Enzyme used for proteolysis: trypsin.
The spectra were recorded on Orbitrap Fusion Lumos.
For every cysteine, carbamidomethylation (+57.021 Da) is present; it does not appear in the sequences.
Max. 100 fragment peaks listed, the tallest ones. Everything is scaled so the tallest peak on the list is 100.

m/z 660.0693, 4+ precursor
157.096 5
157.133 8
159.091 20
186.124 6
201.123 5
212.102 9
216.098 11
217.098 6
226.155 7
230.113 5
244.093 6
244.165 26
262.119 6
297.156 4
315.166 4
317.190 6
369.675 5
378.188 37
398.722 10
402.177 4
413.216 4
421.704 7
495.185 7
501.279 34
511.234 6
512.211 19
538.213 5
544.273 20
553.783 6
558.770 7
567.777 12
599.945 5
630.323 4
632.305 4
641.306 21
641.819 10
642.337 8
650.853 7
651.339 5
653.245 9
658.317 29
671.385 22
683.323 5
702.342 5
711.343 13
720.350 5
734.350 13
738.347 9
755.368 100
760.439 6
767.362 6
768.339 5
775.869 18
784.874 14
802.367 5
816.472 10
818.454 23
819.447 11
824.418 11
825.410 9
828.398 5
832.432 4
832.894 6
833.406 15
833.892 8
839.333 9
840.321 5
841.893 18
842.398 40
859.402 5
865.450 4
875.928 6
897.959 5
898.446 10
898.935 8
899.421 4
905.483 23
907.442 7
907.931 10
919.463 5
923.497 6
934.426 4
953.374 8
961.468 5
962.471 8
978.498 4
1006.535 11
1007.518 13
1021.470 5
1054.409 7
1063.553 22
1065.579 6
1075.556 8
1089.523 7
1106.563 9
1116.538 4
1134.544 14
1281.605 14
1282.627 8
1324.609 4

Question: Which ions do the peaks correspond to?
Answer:
ion	m/z
y2	244.165
y6	544.273
y7	658.317
y8	755.368
y8^2+	378.188
y9	842.398
y9^2+	421.704
b2	262.119
b7	683.323
b9	934.426
b10	1021.470
b10^2+	511.234
b11	1134.544
b11^2+	567.777
b12	1281.605
b12^2+	641.306
b13^2+	734.350
b14^2+	784.874
b15^2+	841.893
b16^2+	898.446
y2-H2O	226.155
y8-NH3	738.347
y8-NH3^2+	369.675
b11-H2O	1116.538
b11-H2O^2+	558.770
b12-H2O^2+	632.305
b14-H2O^2+	775.869
b15-H2O^2+	832.894
SI internal	201.123
PN internal	212.102
TN internal	216.098
GGE internal	244.093
NLS-H2O internal	297.156
NLS internal	315.166
WTN internal	402.177
PNGGGE internal	512.211
imm. W	159.091

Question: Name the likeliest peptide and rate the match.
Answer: FNGGGHINHSIFWTNLSPNGGGEPK
Match probability: 0.99

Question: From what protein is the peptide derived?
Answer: Superoxide dismutase [Mn], mitochondrial (SOD2, P04179), residues 90 to 114.

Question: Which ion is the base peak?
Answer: m/z 755.368 represents y8, namely the last 8 residues (PNGGGEPK), charge 1+.

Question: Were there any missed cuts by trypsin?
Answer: Count: 0.

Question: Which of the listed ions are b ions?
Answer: b2, b7, b9, b10, b11, b12, b13, b14, b15 and b16.